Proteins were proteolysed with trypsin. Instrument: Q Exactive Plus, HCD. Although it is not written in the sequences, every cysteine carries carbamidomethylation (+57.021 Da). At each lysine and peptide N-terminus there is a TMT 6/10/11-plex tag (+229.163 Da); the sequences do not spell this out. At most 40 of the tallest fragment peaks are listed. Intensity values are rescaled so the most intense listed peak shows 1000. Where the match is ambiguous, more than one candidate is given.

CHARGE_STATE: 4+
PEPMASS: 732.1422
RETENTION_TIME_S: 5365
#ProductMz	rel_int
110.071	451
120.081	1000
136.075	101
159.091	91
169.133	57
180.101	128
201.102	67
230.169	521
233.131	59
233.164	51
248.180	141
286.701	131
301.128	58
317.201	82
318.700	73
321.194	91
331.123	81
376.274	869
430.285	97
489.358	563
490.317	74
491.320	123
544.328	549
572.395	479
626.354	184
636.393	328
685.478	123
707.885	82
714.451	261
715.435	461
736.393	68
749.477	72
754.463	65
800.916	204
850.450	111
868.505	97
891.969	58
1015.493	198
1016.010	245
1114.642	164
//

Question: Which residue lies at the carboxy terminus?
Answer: The residue is lysine (K).

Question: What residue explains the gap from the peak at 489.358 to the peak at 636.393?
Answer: The match is methionine (M) with oxidation: gap 147.035, residue mass 147.035.

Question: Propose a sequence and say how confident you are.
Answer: SINPLGGFVHYGEVTNDFIM[Oxidation]LK
Match probability: 99%

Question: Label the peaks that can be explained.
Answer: [(110.071, "H immonium"), (120.081, "F immonium"), (136.075, "Y immonium"), (230.169, "whole tag"), (286.701, "y3-CH4SO^2"), (301.128, "int(HY)"), (317.201, "b1"), (318.700, "y3^2"), (331.123, "int(TND)"), (376.274, "y1"), (430.285, "b2"), (489.358, "y2"), (544.328, "b3"), (572.395, "y3-CH4SO"), (626.354, "b10^2"), (636.393, "y3"), (685.478, "y4-CH4SO"), (707.885, "b11^2"), (736.393, "b12^2"), (749.477, "y4"), (754.463, "b5"), (800.916, "b13^2"), (850.450, "b14^2"), (868.505, "b7"), (891.969, "b15-H2O^2"), (1114.642, "b9")]

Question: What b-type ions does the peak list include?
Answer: b1, b2, b3, b5, b7, b9, b10, b11, b12, b13 and b14.

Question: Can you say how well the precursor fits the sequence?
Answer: m/z calculated: 732.1451. Resulting error: -3.9 ppm.